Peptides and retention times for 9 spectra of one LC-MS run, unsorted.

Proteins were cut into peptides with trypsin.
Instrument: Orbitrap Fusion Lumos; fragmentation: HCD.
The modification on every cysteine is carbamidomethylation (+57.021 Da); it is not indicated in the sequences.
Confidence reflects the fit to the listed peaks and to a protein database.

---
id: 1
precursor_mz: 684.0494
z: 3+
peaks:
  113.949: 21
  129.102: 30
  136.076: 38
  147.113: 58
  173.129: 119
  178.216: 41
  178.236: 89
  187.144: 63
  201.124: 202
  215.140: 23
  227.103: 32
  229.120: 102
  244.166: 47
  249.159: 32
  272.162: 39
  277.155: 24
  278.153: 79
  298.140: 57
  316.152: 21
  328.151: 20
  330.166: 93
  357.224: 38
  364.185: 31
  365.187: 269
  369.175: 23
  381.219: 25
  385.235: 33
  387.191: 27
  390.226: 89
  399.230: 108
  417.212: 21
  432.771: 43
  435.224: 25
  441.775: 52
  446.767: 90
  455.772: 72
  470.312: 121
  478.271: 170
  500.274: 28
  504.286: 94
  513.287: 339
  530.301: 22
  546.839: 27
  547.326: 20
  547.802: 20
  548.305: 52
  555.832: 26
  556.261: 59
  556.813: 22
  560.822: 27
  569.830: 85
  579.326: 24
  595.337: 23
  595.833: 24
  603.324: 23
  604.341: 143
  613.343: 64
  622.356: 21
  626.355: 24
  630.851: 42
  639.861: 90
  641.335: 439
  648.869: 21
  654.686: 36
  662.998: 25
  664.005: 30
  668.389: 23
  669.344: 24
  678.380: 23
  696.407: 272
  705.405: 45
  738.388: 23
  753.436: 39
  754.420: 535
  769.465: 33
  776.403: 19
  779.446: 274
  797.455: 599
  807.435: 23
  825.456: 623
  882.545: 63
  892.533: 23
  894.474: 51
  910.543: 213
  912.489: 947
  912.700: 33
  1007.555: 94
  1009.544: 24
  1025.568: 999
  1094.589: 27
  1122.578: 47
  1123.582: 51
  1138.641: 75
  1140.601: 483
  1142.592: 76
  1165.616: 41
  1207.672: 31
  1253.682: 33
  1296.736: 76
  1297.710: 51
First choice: SIRLPETIDLSALYLSMK
Estimated probability: 99%
Assigned peaks:
  147.11 y1 +K
  278.15 y2 +M
  365.19 y3 +S
  478.27 y4 +L
  641.34 y5 +Y
  754.42 y6 +L
  825.46 y7 +A
  912.49 y8 +S
  1140.60 y10 +DL
  1253.68 y11 +I
  201.12 b2 +SI
  357.22 b3 +R
  470.31 b4 +L
  696.41 b6 +PE
  797.46 b7 +T
  399.23 b7++
  910.54 b8 +I
  455.77 b8++
  1025.57 b9 +D
  513.29 b9++
  1138.64 b10 +L
  569.83 b10++
  613.34 b11++ +S
  1296.74 b12 +A
  648.87 b12++
  705.41 b13++ +L
  129.10 y1-H2O
  894.47 y8-H2O
  1122.58 y10-H2O
  1123.58 y10-NH3
  779.45 b7-H2O
  390.23 b7-H2O++
  892.53 b8-H2O
  446.77 b8-H2O++
  1007.56 b9-H2O
  504.29 b9-H2O++
  560.82 b10-H2O++
  1207.67 b11-H2O
  604.34 b11-H2O++
  639.86 b12-H2O++
  173.13 a2
  769.47 a7
  882.55 a8
  678.38 p-NH3+++
  187.14 internal TI-CO
  215.14 internal TI
  227.10 internal PE
  229.12 internal ID
  249.16 internal LY-CO
  272.16 internal LSA
  277.16 internal LY
  298.14 internal DLS-H2O
  316.15 internal DLS
  328.15 internal PET
  330.17 internal TID
  364.19 internal YLS
  387.19 internal DLSA
  435.22 internal SALY
  556.26 internal PETID
  669.34 internal PETIDL
  136.08 Imm-Y
RT: 91.9 min

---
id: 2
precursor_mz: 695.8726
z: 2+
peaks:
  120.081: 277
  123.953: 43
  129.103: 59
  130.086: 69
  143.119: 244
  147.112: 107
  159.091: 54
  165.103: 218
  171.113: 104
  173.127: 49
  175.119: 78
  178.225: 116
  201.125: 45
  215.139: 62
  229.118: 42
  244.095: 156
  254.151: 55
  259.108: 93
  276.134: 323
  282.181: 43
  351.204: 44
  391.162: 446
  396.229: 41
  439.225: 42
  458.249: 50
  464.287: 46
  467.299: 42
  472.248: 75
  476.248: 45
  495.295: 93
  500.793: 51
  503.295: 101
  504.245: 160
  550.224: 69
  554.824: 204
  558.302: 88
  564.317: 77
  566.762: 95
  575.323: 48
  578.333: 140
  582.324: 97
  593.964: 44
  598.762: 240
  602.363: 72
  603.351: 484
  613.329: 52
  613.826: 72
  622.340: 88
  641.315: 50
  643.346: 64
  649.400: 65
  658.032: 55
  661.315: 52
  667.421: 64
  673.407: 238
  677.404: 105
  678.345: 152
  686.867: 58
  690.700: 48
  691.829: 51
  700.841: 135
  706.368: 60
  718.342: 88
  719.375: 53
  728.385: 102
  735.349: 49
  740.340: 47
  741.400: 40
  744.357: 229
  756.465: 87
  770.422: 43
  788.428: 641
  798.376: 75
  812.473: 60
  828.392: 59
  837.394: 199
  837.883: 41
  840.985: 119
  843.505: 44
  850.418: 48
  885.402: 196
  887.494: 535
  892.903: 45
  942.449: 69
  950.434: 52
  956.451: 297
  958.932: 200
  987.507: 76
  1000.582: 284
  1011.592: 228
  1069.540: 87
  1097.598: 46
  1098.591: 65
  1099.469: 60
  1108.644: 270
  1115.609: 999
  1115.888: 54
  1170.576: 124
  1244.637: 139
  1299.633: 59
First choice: FQDLVDAVRAEK
Estimated probability: 99%
Assigned peaks:
  147.11 y1 +K
  503.30 y4 +RAE
  602.36 y5 +V
  673.41 y6 +A
  788.43 y7 +D
  887.49 y8 +V
  1000.58 y9 +L
  500.79 y9++
  1115.61 y10 +D
  622.34 y11++ +Q
  276.13 b2 +FQ
  391.16 b3 +D
  504.25 b4 +L
  718.34 b6 +VD
  558.30 b10++
  1244.64 b11 +E
  129.10 y1-H2O
  130.09 y1-NH3
  770.42 y7-H2O
  1097.60 y10-H2O
  1098.59 y10-NH3
  613.33 y11-H2O++
  613.83 y11-NH3++
  259.11 b2-NH3
  476.25 a4
  686.87 p-H2O++
  143.12 internal AV-CO
  171.11 internal AV
  201.13 internal DL-CO
  229.12 internal DL
  244.10 internal QD
  120.08 Imm-F
RT: 57.8 min

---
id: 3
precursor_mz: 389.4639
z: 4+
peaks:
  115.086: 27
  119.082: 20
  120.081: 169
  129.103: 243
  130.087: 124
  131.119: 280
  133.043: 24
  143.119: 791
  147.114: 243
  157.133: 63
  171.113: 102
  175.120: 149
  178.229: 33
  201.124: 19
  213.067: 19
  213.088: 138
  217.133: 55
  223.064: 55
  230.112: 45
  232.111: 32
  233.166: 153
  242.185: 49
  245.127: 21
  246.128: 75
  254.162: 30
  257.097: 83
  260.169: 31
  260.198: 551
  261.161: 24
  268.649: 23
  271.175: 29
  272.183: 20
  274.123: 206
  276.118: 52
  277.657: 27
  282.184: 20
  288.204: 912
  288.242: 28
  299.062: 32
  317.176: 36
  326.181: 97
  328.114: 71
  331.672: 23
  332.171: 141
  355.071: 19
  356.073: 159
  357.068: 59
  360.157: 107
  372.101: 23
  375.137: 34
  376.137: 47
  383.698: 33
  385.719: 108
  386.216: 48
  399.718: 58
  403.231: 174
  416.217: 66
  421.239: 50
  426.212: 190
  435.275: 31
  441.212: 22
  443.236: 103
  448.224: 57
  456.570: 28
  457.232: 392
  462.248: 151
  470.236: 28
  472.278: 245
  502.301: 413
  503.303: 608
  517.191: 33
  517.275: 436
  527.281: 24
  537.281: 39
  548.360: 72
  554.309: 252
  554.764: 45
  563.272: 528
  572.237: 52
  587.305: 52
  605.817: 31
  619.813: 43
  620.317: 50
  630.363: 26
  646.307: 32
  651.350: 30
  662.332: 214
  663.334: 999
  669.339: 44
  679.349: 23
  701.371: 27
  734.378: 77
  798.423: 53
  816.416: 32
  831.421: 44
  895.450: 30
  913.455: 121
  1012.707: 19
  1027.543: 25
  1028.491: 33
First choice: GLPRGDKPFDPDLK
Estimated probability: 99%
Assigned peaks:
  147.11 y1 +K
  260.20 y2 +L
  472.28 y4 +PD
  587.31 y5 +D
  734.38 y6 +F
  831.42 y7 +P
  416.22 y7++
  462.25 y12+++
  171.11 b2 +GL
  129.10 y1-H2O
  130.09 y1-NH3
  242.19 y2-H2O
  143.12 a2
  328.11 internal DPD
  360.16 internal PFD
  426.21 internal PRGD
  554.31 internal PRGDK
  572.24 internal PFDPD
  120.08 Imm-F
RT: 46.7 min

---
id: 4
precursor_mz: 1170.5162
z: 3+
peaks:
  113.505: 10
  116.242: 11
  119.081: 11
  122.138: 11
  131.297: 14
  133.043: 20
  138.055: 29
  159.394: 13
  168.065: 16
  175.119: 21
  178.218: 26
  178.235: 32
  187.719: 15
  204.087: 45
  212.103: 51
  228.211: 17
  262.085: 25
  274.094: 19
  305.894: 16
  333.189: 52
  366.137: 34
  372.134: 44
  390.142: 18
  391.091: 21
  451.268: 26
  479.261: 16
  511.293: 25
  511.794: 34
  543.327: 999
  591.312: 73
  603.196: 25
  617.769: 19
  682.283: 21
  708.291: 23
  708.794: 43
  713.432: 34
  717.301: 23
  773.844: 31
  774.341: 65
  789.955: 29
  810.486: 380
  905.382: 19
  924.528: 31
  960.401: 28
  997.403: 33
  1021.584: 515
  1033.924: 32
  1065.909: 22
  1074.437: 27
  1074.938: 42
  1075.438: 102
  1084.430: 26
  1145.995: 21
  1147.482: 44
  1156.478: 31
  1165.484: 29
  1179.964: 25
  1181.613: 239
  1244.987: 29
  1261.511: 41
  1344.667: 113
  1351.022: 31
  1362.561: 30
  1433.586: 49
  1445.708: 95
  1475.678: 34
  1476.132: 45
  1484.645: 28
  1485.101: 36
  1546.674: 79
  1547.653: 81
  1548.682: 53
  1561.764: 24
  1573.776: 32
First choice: TCQGNGRWDGETAICDDGATYCPNPGIPLGTR
Estimated probability: 99%
Assigned peaks:
  175.12 y1 +R
  333.19 y3 +GT
  543.33 y5 +PL
  713.43 y7 +GI
  810.49 y8 +P
  924.53 y9 +N
  1021.58 y10 +P
  511.29 y10++
  1181.61 y11 +C
  591.31 y11++
  1344.67 y12 +Y
  1445.71 y13 +T
  1573.78 y15 +GA
  262.09 b2 +TC
  390.14 b3 +Q
  774.34 b7
  960.40 b8 +W
  1075.44 b9 +D
  1261.51 b11 +GE
  1362.56 b12 +T
  1433.59 b13 +A
  717.30 b13++
  1546.67 b14 +I
  773.84 b14++
  997.40 b18++
  1244.99 b22++
  372.13 b3-H2O
  708.29 b13-H2O++
  708.79 b13-NH3++
  1074.44 b20-H2O++
  1074.94 b20-NH3++
  212.10 internal PN
  391.09 internal CDD
  479.26 internal PNPGI
  133.04 Imm-C(cam)
RT: 67.1 min

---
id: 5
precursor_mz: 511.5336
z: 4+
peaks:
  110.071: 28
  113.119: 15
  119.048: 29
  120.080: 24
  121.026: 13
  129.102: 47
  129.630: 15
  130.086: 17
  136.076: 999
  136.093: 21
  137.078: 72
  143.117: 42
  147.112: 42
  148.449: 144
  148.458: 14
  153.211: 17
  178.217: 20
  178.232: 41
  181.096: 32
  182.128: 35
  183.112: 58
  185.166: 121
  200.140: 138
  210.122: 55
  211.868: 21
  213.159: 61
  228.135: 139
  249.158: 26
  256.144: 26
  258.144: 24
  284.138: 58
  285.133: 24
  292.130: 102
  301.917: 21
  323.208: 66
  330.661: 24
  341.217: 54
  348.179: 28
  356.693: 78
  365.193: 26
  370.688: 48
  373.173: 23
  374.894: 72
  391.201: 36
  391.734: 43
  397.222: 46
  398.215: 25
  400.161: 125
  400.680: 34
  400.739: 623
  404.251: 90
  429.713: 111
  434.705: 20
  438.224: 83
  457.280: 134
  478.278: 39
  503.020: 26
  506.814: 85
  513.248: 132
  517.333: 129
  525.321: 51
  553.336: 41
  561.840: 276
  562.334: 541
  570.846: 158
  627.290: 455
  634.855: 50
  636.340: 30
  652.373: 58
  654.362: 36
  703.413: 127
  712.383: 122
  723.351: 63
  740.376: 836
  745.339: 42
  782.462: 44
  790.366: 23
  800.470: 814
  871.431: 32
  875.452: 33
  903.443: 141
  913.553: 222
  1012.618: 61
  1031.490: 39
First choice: DFHINLYQVLPWLKEK
Estimated probability: 99%
Assigned peaks:
  147.11 y1 +K
  404.25 y3 +KE
  517.33 y4 +L
  703.41 y5 +W
  800.47 y6 +P
  400.74 y6++
  913.55 y7 +L
  457.28 y7++
  1012.62 y8 +V
  506.81 y8++
  570.85 y9++ +Q
  652.37 y10++ +Y
  400.16 b3 +DFH
  513.25 b4 +I
  627.29 b5 +N
  740.38 b6 +L
  370.69 b6++
  903.44 b7 +Y
  1031.49 b8 +Q
  129.10 y1-H2O
  130.09 y1-NH3
  258.14 y2-H2O
  782.46 y6-H2O
  391.73 y6-H2O++
  561.84 y9-H2O++
  562.33 y9-NH3++
  723.35 b6-NH3
  712.38 a6
  185.17 internal VL-CO
  200.14 internal IN-CO
  213.16 internal VL
  228.14 internal IN
  256.14 internal PW-CO
  284.14 internal PW
  285.13 internal FH
  292.13 internal YQ
  341.22 internal INL
  365.19 internal HIN
  391.20 internal NLY
  397.22 internal LPW
  478.28 internal HINL
  525.32 internal PWLK
  654.36 internal PWLKE
  110.07 Imm-H
  120.08 Imm-F
  136.08 Imm-Y
  137.08 Imm-Y M+1
RT: 94.0 min

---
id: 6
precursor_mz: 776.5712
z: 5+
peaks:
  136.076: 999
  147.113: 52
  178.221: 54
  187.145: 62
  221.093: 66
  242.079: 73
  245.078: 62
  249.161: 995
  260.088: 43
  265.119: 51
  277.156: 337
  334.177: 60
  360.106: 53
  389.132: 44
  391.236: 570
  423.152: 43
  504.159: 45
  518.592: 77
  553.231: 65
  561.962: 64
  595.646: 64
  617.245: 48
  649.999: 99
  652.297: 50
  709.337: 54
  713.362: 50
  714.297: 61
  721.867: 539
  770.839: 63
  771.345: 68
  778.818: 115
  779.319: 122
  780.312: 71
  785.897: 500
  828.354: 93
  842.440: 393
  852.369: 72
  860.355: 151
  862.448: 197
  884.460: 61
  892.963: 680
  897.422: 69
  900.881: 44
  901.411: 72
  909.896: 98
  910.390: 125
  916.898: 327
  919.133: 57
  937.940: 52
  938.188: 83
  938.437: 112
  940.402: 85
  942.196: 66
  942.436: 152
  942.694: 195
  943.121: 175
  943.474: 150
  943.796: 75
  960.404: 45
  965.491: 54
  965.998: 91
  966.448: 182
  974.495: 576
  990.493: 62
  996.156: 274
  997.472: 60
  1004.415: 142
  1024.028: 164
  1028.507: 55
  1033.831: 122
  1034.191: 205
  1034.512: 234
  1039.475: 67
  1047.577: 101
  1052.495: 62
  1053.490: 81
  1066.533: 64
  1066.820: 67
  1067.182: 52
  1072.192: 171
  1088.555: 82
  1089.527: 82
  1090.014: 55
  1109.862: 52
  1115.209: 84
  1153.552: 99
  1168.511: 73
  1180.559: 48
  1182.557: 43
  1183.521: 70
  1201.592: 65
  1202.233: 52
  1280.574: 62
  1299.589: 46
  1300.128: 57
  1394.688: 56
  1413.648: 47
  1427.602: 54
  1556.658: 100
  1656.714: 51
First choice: IYGSDEDLCARPYYEVYTIQGNSHGKPCTIPFK
Estimated probability: 99%
Assigned peaks:
  147.11 y1 +K
  391.24 y3 +PF
  862.45 y7
  1047.58 y9 +GK
  721.87 y13++
  785.90 y14++ +Q
  842.44 y15++ +I
  561.96 y15+++
  892.96 y16++ +T
  595.65 y16+++
  974.50 y17++ +Y
  650.00 y17+++
  1024.03 y18++ +V
  1088.56 y19++ +E
  1300.13 y22++ +PYY
  919.13 y23+++ +R
  996.16 y25+++ +CA
  1072.19 y27+++ +DL
  1115.21 y28+++ +E
  1153.55 y29+++ +D
  1182.56 y30+++ +S
  277.16 b2 +IY
  334.18 b3 +G
  780.31 b7
  1280.57 b11
  770.84 b13++ +PY
  852.37 b14++ +Y
  916.90 b15++ +E
  713.36 y13-NH3++
  884.46 y16-NH3++
  965.49 y17-H2O++
  249.16 a2
  221.09 internal YG
  242.08 internal GSD-H2O
  245.08 internal DE
  260.09 internal GSD
  265.12 internal YT
  360.11 internal DED
  389.13 internal GSDE
  423.15 internal YGSD
  553.23 internal PYYE
  652.30 internal PYYEV
  136.08 Imm-Y
  771.35 b13++ M+1
  966.00 y17-H2O++ M+1
RT: 70.7 min

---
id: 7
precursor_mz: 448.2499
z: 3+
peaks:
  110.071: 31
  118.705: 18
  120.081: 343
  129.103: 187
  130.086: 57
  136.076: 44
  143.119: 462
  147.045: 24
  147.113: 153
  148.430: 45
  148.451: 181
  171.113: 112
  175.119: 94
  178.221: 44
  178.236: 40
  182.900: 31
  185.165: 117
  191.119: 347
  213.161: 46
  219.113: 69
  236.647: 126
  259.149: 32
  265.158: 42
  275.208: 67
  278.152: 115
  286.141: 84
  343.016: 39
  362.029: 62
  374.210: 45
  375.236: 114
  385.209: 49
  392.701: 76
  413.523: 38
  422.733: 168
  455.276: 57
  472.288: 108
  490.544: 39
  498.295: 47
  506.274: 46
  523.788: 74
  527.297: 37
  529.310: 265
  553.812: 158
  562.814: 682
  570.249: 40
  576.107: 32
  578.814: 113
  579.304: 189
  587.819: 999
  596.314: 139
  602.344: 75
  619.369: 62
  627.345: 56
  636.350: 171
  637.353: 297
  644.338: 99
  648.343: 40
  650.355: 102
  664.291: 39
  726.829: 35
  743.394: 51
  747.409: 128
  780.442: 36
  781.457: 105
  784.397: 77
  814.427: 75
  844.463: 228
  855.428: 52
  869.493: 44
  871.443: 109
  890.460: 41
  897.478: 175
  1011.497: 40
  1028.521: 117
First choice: AFLRGGPDGPSIR
Estimated probability: 90%
Assigned peaks:
  175.12 y1 +R
  375.24 y3 +SI
  472.29 y4 +P
  236.65 y4++
  529.31 y5 +G
  265.16 y5++
  644.34 y6 +D
  855.43 y9 +GGP
  506.27 y10++ +R
  562.81 y11++ +L
  636.35 y12++ +F
  219.11 b2 +AF
  602.34 b6
  814.43 b8 +PD
  871.44 b9 +G
  553.81 y11-H2O++
  627.35 y12-H2O++
  191.12 a2
  120.08 Imm-F
RT: 47.9 min

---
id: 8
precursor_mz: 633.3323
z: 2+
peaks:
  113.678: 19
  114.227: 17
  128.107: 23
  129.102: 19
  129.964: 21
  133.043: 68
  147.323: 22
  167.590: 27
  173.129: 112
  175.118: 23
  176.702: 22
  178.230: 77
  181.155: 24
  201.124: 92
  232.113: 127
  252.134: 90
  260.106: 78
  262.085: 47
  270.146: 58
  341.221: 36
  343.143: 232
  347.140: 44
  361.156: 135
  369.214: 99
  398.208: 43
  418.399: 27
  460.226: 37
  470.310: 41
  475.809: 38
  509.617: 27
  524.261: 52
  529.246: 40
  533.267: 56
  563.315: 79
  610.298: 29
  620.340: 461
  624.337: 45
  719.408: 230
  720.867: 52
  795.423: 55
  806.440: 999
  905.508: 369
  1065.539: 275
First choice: VTCVSVGSTTVR
Estimated probability: 99%
Assigned peaks:
  175.12 y1 +R
  563.32 y5
  620.34 y6 +G
  719.41 y7 +V
  806.44 y8 +S
  905.51 y9 +V
  1065.54 y10 +C
  533.27 y10++
  201.12 b2 +VT
  361.16 b3 +C
  460.23 b4 +V
  343.14 b3-H2O
  529.25 b5-H2O
  173.13 a2
  232.11 internal CV-CO
  260.11 internal CV
  262.09 internal TC
  347.14 internal CVS
  133.04 Imm-C(cam)
RT: 38.5 min

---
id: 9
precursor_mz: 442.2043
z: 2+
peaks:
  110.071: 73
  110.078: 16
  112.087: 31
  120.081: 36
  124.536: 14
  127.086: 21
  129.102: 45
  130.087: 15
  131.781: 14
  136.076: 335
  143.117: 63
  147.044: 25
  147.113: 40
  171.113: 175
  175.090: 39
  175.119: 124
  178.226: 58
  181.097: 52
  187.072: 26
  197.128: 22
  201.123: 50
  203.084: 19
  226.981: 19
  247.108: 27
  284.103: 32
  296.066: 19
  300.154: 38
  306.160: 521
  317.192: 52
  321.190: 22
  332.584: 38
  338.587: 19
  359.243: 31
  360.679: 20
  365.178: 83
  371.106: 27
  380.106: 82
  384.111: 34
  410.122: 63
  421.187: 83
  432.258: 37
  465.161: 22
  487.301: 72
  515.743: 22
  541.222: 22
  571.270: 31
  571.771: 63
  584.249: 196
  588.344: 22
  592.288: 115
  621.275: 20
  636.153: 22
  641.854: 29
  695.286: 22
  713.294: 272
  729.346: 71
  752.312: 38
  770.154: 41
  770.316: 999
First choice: LGEYDMR
Estimated probability: 99%
Assigned peaks:
  175.12 y1 +R
  306.16 y2 +M
  421.19 y3 +D
  584.25 y4 +Y
  713.29 y5 +E
  770.32 y6 +G
  171.11 b2 +LG
  300.15 b3 +E
  695.29 y5-H2O
  752.31 y6-H2O
  143.12 a2
  187.07 internal GE
  465.16 internal GEYD
  112.09 Imm-R-NH3
  136.08 Imm-Y
RT: 35.0 min